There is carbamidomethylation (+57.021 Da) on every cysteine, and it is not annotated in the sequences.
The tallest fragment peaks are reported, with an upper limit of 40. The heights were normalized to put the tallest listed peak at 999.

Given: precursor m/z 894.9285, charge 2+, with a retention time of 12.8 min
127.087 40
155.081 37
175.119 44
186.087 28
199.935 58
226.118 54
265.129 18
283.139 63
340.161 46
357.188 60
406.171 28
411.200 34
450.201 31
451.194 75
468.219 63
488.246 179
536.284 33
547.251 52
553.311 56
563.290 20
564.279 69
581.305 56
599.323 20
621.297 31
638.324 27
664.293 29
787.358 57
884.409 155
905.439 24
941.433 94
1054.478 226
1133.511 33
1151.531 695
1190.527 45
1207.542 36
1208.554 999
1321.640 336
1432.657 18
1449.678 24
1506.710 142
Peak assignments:
a2: 127.087
b2: 155.081
y1: 175.119
QG internal: 186.087
PQ internal: 226.118
b3-H2O: 265.129
b3: 283.139
b4: 340.161
y3-H2O: 357.188
PQGQ internal: 411.200
b5-NH3: 451.194
b5: 468.219
y4: 488.246
a6: 553.311
b6-H2O: 563.290
b6-NH3: 564.279
b6: 581.305
b7-NH3: 621.297
b7: 638.324
y7: 787.358
y8: 884.409
b10: 905.439
y9: 941.433
y10: 1054.478
y11-H2O: 1133.511
y11: 1151.531
y12: 1208.554
y13: 1321.640
y14-NH3: 1432.657
y15: 1506.710
ID: GPQGQIGPP[Oxidation]GPP[Oxidation]GEP[Oxidation]AER
Probability: 75%
Other contenders: none

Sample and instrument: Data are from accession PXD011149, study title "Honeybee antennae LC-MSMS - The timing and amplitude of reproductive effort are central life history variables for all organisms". The biological source of the sample is Apis mellifera. The peptides result from digestion with trypsin. Which instrument? Q Exactive.